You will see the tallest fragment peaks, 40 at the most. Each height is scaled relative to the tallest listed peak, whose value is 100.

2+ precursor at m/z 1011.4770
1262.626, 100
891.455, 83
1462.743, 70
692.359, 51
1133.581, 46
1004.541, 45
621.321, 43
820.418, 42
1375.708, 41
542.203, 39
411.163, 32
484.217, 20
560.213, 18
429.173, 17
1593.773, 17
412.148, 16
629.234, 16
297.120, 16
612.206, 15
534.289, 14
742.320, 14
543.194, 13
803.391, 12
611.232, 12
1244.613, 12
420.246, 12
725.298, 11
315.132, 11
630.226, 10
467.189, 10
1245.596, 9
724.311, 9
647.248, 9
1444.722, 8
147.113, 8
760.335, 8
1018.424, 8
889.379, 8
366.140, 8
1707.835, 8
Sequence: EGQNMSIEELAQASNSSVK - confident, 99%
Chemical formula: C81H136N24O34S
Calculated monoisotopic mass: 2020.9371 Da
Bonds covered: 14 of 18
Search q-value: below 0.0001
Precursor neutral mass: 2020.939 Da
Interpreted peaks: {"y(1)": 147.113, "b(3)-H2O": 297.120, "b(3)": 315.132, "b(4)-H2O": 411.163, "b(4)-NH3": 412.148, "y(4)": 420.246, "b(4)": 429.173, "y(5)": 534.289, "b(5)-H2O": 542.203, "b(5)-NH3": 543.194, "b(5)": 560.213, "y(6)": 621.321, "b(6)-H2O": 629.234, "b(6)-NH3": 630.226, "b(6)": 647.248, "y(7)": 692.359, "b(7)-H2O": 742.320, "b(7)": 760.335, "y(8)-NH3": 803.391, "y(8)": 820.418, "b(8)": 889.379, "y(9)": 891.455, "y(10)": 1004.541, "b(9)": 1018.424, "y(11)": 1133.581, "y(12)-H2O": 1244.613, "y(12)-NH3": 1245.596, "y(12)": 1262.626, "y(13)": 1375.708, "y(14)-H2O": 1444.722, "y(14)": 1462.743, "y(15)": 1593.773, "y(16)": 1707.835}

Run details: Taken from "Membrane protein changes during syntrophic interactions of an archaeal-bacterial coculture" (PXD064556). Species in the dataset: Nitratidesulfovibrio vulgaris str. Hildenborough and Methanococcus maripaludis S2. Conditions of this sample: treatment: monoculture; material: whole cells; medium: CCMA medium, anaerobic, 37 °C; time: stationary phase. The proteins were cleaved with trypsin. Instrument: Orbitrap Exploris 480; fragmentation: HCD.